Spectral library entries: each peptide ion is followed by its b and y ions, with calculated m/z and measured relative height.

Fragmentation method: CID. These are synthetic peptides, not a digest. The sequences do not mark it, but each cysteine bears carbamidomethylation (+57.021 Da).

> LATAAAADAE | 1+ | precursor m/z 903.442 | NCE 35
428.250 6 [b5]
476.199 4 [y5]
499.287 15 [b6]
547.236 7 [y6]
570.325 23 [b7]
618.273 5 [y7]
685.352 62 [b8]
719.321 9 [y8]
756.389 100 [b9]
790.358 7 [y9]

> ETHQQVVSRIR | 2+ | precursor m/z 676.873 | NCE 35
288.203 4 [y2]
368.156 5 [b3]
411.709 1 [b7^2+]
444.304 2 [y3]
455.225 6 [b8^2+]
493.299 6 [y8^2+]
496.215 5 [b4]
531.336 9 [y4]
533.275 6 [b9^2+]
561.828 18 [y9^2+]
589.817 9 [b10^2+]
612.352 100 [y10^2+]
624.274 7 [b5]
630.405 13 [y5]
723.342 8 [b6]
729.473 7 [y6]
822.410 5 [b7]
857.532 5 [y7]
909.442 1 [b8]
985.590 5 [y8]
1065.544 7 [b9]
1178.628 22 [b10]

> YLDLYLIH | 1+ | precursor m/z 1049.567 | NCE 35
382.245 10 [y3]
392.182 18 [b3]
505.266 28 [b4]
545.308 10 [y4]
658.392 14 [y5]
668.329 33 [b5]
773.419 6 [y6]
781.413 100 [b6]
894.497 55 [b7]